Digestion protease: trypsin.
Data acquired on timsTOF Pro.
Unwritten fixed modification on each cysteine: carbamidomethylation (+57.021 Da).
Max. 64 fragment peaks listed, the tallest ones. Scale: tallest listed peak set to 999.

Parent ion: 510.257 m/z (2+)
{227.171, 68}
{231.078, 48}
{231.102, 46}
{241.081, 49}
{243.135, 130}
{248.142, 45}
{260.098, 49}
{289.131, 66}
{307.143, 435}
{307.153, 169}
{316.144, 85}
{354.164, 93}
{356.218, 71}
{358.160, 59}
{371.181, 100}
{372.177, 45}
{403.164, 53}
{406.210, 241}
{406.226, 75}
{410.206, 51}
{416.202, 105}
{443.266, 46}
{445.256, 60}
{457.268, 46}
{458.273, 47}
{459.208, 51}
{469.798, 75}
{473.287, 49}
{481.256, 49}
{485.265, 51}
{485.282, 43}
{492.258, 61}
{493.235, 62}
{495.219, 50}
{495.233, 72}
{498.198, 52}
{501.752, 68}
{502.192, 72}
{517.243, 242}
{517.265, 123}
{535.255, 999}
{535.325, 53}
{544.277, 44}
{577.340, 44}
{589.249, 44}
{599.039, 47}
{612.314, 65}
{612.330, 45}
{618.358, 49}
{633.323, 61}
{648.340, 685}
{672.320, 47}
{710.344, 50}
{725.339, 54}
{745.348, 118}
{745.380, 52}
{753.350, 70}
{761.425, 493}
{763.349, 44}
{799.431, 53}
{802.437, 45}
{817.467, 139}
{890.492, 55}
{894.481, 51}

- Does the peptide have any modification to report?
  Negative.

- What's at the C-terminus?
  K, that is, lysine.

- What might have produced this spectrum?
  #1 EELIEVCK - 99%

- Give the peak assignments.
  {"a2": 231.102, "b2-H2O": 241.081, "EL internal": 243.135, "y2-H2O": 289.131, "y2": 307.143, "b3-H2O": 354.164, "ELI internal": 356.218, "b3": 372.177, "y3": 406.210, "a4": 457.268, "b4": 485.265, "precursor-NH3^2+": 501.752, "y4-H2O": 517.243, "y4": 535.255, "y5": 648.340, "y6": 761.425}

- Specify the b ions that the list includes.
  b3 and b4.

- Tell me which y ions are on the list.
  y2, y3, y4, y5 and y6.